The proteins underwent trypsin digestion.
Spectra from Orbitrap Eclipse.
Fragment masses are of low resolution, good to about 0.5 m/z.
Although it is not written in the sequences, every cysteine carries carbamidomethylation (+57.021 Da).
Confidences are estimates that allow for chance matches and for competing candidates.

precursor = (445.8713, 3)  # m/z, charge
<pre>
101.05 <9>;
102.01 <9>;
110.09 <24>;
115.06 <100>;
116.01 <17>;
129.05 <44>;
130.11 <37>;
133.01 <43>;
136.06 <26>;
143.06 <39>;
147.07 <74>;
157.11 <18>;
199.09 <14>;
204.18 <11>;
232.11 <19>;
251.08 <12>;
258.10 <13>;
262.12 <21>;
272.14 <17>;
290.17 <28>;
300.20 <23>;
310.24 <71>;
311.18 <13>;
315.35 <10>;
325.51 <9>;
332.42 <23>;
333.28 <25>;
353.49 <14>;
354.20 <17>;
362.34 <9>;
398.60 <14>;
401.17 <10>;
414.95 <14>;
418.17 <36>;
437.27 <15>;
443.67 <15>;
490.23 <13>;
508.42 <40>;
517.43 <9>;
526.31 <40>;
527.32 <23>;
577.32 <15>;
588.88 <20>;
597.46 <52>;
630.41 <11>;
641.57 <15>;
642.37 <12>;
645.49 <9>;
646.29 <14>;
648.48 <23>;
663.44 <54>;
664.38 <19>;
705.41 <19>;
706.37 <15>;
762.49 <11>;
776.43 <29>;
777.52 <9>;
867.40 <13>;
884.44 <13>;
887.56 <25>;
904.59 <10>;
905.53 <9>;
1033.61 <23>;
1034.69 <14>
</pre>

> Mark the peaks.
147.07 y(1) +K | 310.24 y(2) +Y | 526.31 y(4) +SE | 663.44 y(5) +H | 332.42 y(5)^2 | 776.43 y(6) +L | 904.59 y(7) +Q | 1033.61 y(8) +E | 517.43 y(8)^2 | 597.46 y(9)^2 +C | 143.06 b(2) +AA | 129.05 y(1)-18 | 115.06 a(2) | 110.09 Imm-H | 136.06 Imm-Y | 664.38 y(5)+i | 777.52 y(6)+i | 1034.69 y(8)+i

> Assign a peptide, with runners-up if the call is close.
AACEQLHSEYK (secure)

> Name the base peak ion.
That's a(2) at m/z 115.06, in other words the first 2 residues (AA), charge 1+, minus CO.

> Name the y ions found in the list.
y1, y2, y4, y5, y6, y7, y8 and y9.